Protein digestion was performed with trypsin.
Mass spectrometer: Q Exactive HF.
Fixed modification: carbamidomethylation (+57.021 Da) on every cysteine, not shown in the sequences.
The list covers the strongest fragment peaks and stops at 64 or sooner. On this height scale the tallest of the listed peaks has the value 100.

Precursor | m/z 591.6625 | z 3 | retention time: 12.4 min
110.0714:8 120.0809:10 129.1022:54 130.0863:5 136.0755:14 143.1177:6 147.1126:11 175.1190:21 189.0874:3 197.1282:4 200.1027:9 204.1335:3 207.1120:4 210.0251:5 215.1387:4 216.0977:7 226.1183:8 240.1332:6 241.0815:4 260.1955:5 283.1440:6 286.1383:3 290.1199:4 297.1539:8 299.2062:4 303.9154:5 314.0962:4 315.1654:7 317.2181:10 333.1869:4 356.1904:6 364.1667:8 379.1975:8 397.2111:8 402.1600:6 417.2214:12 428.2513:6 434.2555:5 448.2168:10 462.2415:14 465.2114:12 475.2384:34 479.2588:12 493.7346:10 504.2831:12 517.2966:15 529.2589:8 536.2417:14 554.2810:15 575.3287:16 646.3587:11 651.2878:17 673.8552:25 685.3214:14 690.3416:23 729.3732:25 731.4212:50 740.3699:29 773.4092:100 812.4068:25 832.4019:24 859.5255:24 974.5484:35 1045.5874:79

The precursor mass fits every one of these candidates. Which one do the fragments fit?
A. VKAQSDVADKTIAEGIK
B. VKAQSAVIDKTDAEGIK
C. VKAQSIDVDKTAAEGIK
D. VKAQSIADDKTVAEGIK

A, namely VKAQSDVADKTIAEGIK. Counting the matched b and y ions gives 12 for A, 7 for B, 7 for C and 7 for D.

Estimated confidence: almost certain, 99%
Assignments:
y1-H2O 129.1022
y1-NH3 130.0863
y1 147.1126
internal-TI-H2O 197.1282
internal-AQ 200.1027
internal-TI 215.1387
internal-QS 216.0977
y2 260.1955
internal-DVA 286.1383
b3 299.2062
b6^2 315.1654
y3 317.2181
b7-NH3^2 356.1904
internal-AQSD 402.1600
y4-H2O 428.2513
y9-NH3^2 479.2588
y5 517.2966
y13^2 673.8552
y14-NH3^2 729.3732
y7 731.4212
y15^2 773.4092
y8 859.5255
y9 974.5484
y10 1045.5874